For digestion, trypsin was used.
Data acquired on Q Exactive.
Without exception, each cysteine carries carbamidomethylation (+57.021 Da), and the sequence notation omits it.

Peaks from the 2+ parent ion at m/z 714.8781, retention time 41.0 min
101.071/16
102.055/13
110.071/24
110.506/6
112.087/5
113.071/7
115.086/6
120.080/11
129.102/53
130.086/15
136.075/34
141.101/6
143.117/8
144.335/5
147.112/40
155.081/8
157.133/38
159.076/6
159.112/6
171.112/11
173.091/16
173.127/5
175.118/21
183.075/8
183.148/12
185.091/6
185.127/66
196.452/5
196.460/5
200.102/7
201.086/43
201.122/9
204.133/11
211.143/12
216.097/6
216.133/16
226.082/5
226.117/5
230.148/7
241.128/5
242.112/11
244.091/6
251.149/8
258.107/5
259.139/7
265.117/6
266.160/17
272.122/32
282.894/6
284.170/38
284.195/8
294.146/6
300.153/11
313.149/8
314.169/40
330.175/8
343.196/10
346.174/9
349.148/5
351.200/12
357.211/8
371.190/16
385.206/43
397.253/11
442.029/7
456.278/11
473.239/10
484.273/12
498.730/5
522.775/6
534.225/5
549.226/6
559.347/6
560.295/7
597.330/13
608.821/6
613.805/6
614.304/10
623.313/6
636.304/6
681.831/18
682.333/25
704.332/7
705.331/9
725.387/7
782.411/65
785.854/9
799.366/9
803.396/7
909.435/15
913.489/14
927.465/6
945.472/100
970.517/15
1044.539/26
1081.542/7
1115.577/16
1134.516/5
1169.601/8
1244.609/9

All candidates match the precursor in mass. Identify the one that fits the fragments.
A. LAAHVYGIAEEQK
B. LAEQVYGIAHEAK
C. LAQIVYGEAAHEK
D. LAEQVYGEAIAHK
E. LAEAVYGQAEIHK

E: LAEAVYGQAEIHK.

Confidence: 99%
Fragment annotation:
147.112 y1
284.170 y2
397.253 y3
597.330 y5
725.387 y6
782.411 y7
945.472 y8
473.239 y8 2+
1044.539 y9
522.775 y9 2+
1115.577 y10
1244.609 y11
185.127 b2
314.169 b3
385.206 b4
484.273 b5
129.102 y1-H2O
130.086 y1-NH3
266.160 y2-H2O
927.465 y8-H2O
613.805 y11-H2O 2+
614.304 y11-NH3 2+
157.133 a2
357.211 a4
456.278 a5
143.117 internal AV-CO
171.112 internal AV
173.091 internal AE-CO
183.075 internal AE-H2O
200.102 internal QA
201.086 internal AE
251.149 internal IH
272.122 internal AEA
300.153 internal EAV
349.148 internal YGQ
371.190 internal AEAV
101.071 imm Q
102.055 imm E
110.071 imm H
136.075 imm Y